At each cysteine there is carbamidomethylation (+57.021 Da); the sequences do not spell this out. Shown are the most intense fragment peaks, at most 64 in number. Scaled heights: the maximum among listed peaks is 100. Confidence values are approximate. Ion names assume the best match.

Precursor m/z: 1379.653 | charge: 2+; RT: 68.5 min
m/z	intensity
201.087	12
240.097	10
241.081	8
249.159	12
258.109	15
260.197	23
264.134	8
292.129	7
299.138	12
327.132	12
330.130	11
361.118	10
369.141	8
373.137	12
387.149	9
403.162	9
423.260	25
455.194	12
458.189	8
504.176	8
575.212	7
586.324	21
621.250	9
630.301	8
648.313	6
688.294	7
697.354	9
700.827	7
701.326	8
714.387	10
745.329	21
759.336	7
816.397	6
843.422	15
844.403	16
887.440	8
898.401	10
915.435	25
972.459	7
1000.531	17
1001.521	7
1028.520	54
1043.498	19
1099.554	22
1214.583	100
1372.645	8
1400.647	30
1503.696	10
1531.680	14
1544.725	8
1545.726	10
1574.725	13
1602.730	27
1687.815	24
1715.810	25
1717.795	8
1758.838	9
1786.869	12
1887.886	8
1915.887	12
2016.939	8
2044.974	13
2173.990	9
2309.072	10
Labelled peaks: 260.20 y2 +IK, 423.26 y3 +Y, 586.32 y4 +Y, 714.39 y5 +Q, 843.42 y6 +E, 972.46 y7 +E, 1043.50 y8 +A, 1544.73 y13, 361.12 b3 +ACE, 630.30 b5 +IR, 745.33 b6 +D, 844.40 b7 +V, 915.44 b8 +A, 1028.52 b9 +I, 1099.55 b10 +A, 1214.58 b11 +D, 1400.65 b13 +GE, 700.83 b13^2, 1531.68 b14 +M, 1602.73 b15 +A, 1715.81 b16 +I, 1915.89 b18 +AE, 697.35 y5-NH3, 898.40 b8-NH3, 816.40 a7, 887.44 a8, 1372.65 a13, 1503.70 a14, 1574.73 a15, 1687.82 a16, 1887.89 a18, 201.09 int(AE), 240.10 int(EQ-H2O), 258.11 int(EQ), 264.13 int(QY-CO), 292.13 int(QY), 299.14 int(YY-CO), 327.13 int(YY), 330.13 int(AEE), 369.14 int(EEQ-H2O), 373.14 int(ADGE), 387.15 int(EEQ), 403.16 int(CEI), 455.19 int(QYY), 458.19 int(AEEQ), 701.33 b13^2 isotope, 1545.73 y13 isotope
Possible identities: {"ACEIRDVAIADGEMAIAEEQYYIK": "99%"}
Mods: only the fixed ones
Theoretical neutral mass: 2757.2990 Da
Explained intensity: 83%
Bond coverage: 18 of 23
Stretches of unproven order: A1-E3, I4-R5, G12-E13, I23-K24

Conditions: The sample comes from Leishmania mexicana MHOM/GT/2001/U1103. Experimental condition: strain: MHOM/GT/2001/U1103 Cas9 T7; material: flagellar skeletons (axonemes) of promastigotes; genotype: parental (Cas9 T7); extract: detergent- and salt-insoluble flagellar skeleton fraction. The protein sample was treated with trypsin for digestion. Instrument: Q Exactive; fragmentation: HCD.